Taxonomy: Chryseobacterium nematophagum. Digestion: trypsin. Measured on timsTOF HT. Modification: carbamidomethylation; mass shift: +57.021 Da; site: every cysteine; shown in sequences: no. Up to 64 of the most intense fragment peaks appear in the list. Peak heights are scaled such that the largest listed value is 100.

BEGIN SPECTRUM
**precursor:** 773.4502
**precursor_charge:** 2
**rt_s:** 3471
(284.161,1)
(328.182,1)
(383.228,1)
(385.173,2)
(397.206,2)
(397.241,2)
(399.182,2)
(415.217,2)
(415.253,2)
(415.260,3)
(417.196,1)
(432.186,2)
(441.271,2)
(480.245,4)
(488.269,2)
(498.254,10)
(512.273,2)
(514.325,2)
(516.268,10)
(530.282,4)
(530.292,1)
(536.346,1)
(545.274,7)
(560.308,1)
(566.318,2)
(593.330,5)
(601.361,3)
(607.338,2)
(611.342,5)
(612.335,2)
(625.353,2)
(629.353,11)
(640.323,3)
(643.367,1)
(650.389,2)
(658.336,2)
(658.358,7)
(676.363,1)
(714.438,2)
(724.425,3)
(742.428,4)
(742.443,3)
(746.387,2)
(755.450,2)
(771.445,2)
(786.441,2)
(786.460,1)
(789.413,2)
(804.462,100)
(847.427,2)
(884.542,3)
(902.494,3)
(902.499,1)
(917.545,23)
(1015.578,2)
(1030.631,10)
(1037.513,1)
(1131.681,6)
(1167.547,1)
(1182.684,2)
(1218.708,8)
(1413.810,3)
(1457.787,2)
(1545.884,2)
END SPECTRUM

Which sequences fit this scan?
IDVSTLIPGNYILK
Conf.: 0.99
Other possibilities: none in contention

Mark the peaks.
| m/z | ion |
|---|---|
| 804.462 | y7 |
| 917.545 | y8 |
| 629.353 | b6 |
| 516.268 | b5 |
| 1030.631 | y9 |
| 498.254 | b5-H2O |
| 1218.708 | y11 |
| 658.358 | PGNYIL internal |
| 545.274 | PGNYI internal |
| 1131.681 | y10 |
| 611.342 | b6-H2O |
| 742.428 | b7 |
| 724.425 | b7-H2O |
| 714.438 | a7 |
| 415.253 | STLI internal |
| 1545.884 | precursor |
| 650.389 | y5 |
| 415.217 | b4 |
| 397.206 | b4-H2O |
| 432.186 | PGNY internal |
| 488.269 | a5 |
| 536.346 | y4 |
| 328.182 | b3 |
Likely also present: IYNATGQVISSGIILNNSIDVK (3+), giving y7 789.413, b8 847.427, y8 902.494, y9 1015.578